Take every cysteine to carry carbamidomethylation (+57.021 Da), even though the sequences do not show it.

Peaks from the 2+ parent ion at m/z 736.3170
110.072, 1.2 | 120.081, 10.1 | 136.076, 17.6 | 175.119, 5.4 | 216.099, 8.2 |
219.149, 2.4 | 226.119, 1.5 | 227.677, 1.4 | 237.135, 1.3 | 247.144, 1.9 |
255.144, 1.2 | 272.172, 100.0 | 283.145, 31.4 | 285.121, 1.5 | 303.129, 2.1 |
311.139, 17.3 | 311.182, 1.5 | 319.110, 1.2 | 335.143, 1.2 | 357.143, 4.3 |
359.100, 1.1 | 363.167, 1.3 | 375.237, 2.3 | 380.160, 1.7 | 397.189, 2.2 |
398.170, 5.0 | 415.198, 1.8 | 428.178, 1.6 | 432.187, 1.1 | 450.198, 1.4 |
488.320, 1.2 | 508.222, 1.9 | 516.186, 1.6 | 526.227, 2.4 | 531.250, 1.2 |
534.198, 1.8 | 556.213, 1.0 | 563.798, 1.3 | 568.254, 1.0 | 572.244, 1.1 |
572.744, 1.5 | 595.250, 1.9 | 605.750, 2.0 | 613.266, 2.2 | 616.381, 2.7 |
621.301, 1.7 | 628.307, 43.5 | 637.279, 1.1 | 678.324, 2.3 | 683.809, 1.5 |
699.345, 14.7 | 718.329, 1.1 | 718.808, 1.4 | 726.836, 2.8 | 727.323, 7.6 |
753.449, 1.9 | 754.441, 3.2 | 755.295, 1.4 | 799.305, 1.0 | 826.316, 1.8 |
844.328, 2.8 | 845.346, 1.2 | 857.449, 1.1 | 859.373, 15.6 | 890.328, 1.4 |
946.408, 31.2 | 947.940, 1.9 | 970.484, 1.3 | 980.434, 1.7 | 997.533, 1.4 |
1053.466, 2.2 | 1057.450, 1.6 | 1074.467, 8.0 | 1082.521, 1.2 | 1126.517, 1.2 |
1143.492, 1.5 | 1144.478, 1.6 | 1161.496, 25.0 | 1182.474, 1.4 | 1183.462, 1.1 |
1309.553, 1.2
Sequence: YFSQSCAPGSDPR - near certain
Modifications: only the fixed ones
Monoisotopic mass: 1470.6198 Da
Error: -0.2 ppm
Protein match: Lactotransferrin (LTF, P02788)
Observed mass: 1470.619 Da
Annotation:
175.119	y1
272.172	y2
531.250	y5
628.307	y6
699.345	y7
859.373	y8
946.408	y9
1074.467	y10
1161.496	y11
311.139	b2
398.170	b3
526.227	b4
613.266	b5
844.328	b7
255.144	y2-17
1057.450	y10-17
1143.492	y11-18
1144.478	y11-17
572.244	y11-18(2+)
572.744	y11-17(2+)
380.160	b3-18
508.222	b4-18
595.250	b5-18
826.316	b7-18
283.145	a2
727.323	parent-18(2+)
216.099	internal SQ
226.119	internal APG
285.121	internal SQS-18
303.129	internal SQS
319.110	internal SCA
357.143	internal PGSD
363.167	internal FSQ
450.198	internal FSQS
120.081	imm. F
136.076	imm. Y

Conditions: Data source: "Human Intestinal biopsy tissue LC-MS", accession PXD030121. The analysed material came from Homo sapiens. Sample details: material: colon biopsy tissue; clinical group: severe ulcerative colitis; treatment: none (no infliximab history). The peptides result from digestion with trypsin. For these measurements the instrument was Orbitrap Exploris 480 and fragmentation was done by HCD.